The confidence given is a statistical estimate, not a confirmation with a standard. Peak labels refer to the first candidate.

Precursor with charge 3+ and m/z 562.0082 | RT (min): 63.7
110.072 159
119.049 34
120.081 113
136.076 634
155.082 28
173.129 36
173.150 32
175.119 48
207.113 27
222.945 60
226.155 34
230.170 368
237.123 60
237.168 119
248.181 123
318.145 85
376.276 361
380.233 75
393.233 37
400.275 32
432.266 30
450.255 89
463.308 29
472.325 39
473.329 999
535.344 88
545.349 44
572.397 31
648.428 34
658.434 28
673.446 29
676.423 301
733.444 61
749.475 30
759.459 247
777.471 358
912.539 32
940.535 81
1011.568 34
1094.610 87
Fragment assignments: y1 +K[TMT6plex] 376.28 | y2 +P 473.33 | y2²⁺ 237.17 | y3 +V 572.40 | y4 +T 673.45 | b1 +[TMT6plex]-Y 393.23 | b2 +G 450.26 | b4 +LL 676.42 | b5 +T 777.47 | b6 +Y 940.54 | b7 +A 1011.57 | b5-H2O 759.46 | b8-H2O 1094.61 | a3 535.34 | a4 648.43 | a5 749.48 | a6 912.54 | immonium Y 136.08 | intact tag 230.17
Top hit: [TMT6plex]-YGLLTYATVPK[TMT6plex]
Estimated probability: 0.99
Mods: a TMT 6/10/11-plex tag on the N-terminus and a TMT 6/10/11-plex tag on K11
Theoretical neutral mass: 1683.0013 Da
Bond coverage: 9 of 10
Stretches of unproven order: none

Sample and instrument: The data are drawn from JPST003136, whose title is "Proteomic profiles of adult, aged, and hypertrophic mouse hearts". The analysed material came from Mus musculus. Experimental condition: strain: C57BL/6J; material: heart left ventricle. The proteins underwent trypsin digestion. Precursors were fragmented using HCD; instrument: Q Exactive.